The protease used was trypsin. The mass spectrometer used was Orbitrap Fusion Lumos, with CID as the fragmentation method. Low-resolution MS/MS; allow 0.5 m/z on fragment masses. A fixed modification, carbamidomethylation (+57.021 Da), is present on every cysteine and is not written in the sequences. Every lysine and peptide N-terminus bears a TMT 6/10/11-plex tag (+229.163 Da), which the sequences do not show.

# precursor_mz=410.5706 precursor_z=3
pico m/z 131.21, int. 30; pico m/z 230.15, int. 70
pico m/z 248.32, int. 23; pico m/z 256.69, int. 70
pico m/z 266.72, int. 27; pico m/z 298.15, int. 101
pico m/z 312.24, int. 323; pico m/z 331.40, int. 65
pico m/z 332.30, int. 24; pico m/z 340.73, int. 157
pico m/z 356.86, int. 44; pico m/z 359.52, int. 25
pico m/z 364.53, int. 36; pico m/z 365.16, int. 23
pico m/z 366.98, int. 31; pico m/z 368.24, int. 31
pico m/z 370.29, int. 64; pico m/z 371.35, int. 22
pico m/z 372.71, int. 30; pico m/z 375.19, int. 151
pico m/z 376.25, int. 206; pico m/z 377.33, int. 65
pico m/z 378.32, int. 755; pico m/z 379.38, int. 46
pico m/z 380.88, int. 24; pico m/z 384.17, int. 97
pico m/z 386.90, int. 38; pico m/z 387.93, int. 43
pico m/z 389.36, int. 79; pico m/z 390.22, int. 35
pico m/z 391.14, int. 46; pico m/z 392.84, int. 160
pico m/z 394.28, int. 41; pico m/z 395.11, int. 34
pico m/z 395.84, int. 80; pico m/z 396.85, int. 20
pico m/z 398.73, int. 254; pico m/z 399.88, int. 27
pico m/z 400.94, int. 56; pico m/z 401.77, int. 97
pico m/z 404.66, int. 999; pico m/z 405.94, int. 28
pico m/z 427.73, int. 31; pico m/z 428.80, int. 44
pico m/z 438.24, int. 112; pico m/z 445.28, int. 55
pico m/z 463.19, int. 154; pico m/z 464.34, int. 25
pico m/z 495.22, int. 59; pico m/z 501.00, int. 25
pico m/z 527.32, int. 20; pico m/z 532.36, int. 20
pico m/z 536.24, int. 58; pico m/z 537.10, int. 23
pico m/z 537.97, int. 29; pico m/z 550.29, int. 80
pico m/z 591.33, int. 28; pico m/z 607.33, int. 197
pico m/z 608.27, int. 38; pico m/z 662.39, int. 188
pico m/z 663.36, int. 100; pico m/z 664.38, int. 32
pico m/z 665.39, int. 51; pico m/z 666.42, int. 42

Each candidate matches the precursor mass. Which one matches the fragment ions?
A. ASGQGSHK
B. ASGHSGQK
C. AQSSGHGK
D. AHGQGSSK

Choice D (AHGQGSSK). b and y ions matched: 6 for A, 5 for B, 5 for C and 13 for D.

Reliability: 99%
Ions assigned:
  376.25 y1
  463.19 y2
  550.29 y3
  607.33 y4
  438.24 b2
  495.22 b3
  312.24 b4++
  340.73 b5++
  384.17 b6++
  445.28 y2-H2O
  662.39 b5-H2O
  375.19 b6-H2O++
  404.66 prec-H2O+++
  377.33 y1 13C
  464.34 y2 13C
  608.27 y4 13C
  663.36 b5-H2O 13C